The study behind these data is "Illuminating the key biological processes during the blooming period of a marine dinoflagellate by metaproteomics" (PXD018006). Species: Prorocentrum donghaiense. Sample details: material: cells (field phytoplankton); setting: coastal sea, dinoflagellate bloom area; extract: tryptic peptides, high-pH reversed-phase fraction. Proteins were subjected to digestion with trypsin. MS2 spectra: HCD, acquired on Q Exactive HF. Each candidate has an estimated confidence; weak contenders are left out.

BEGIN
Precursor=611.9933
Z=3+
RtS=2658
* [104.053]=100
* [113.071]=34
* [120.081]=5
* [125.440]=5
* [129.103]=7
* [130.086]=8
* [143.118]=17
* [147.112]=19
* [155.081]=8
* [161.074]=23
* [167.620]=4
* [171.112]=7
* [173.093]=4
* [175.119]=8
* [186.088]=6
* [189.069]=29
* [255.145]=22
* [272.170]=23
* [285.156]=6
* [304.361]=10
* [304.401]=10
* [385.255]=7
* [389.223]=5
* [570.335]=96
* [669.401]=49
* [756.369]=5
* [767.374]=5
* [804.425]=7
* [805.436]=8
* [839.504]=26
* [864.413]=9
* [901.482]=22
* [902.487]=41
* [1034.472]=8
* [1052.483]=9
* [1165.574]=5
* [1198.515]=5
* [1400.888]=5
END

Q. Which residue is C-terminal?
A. R, that is, arginine.

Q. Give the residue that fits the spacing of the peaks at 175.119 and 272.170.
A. Taking the difference yields 97.051, in agreement with proline (P), residue mass 97.053.

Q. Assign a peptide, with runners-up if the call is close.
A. GLGPQAGPDAMGLVGQLPR - 99%

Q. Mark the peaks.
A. imm M at 104.053, y5+ at 570.335, y6+ at 669.401, internal MG at 189.069, y8+ at 839.504, internal MG-CO at 161.074, y2+ at 272.170, y2-NH3+ at 255.145, a2+ at 143.118, b12+ at 1052.483, b10+ at 864.413, b12-H2O+ at 1034.472, internal GP at 155.081, y1+ at 175.119, b2+ at 171.112, y3+ at 385.255, internal GQ at 186.088, internal VGQ at 285.156, b13+ at 1165.574

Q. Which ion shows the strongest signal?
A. The peak at m/z 104.053 is assigned to imm M, which represents the immonium ion of methionine.

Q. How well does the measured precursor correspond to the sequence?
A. The theoretical m/z is 611.9928, which gives an error of +0.7 ppm.

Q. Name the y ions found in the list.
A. y1, y2, y3, y5, y6 and y8.